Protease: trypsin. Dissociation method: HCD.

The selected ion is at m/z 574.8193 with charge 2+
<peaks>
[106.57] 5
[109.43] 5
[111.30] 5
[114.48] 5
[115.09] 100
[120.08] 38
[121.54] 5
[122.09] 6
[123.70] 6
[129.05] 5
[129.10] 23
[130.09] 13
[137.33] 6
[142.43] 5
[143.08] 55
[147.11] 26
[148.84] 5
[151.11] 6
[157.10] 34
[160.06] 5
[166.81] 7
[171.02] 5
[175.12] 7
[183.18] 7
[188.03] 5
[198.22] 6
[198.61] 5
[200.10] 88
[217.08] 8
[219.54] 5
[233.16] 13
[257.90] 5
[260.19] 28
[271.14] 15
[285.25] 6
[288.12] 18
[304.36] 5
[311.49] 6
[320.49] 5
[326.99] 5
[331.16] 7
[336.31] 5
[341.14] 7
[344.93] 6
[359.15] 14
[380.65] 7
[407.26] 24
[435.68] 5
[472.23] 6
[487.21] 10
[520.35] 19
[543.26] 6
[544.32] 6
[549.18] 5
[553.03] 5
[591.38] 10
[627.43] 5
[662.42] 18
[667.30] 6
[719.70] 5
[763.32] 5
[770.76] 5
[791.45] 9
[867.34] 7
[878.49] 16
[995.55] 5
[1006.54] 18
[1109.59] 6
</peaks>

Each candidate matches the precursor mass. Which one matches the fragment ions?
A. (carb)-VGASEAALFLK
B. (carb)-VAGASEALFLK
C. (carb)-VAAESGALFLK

(carb)-VGASEAALFLK, option A. Matching b and y ions: 13 for A, 9 for B and 7 for C.

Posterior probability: 99%
Fragment matches: 147.11 -> y1 | 260.19 -> y2 | 407.26 -> y3 | 520.35 -> y4 | 591.38 -> y5 | 662.42 -> y6 | 791.45 -> y7 | 878.49 -> y8 | 1006.54 -> y10 | 143.08 -> b1 | 200.10 -> b2 | 271.14 -> b3 | 487.21 -> b5 | 129.10 -> y1-H2O | 130.09 -> y1-NH3 | 115.09 -> a1 | 217.08 -> internal SE | 288.12 -> internal ASE | 359.15 -> internal ASEA | 120.08 -> imm F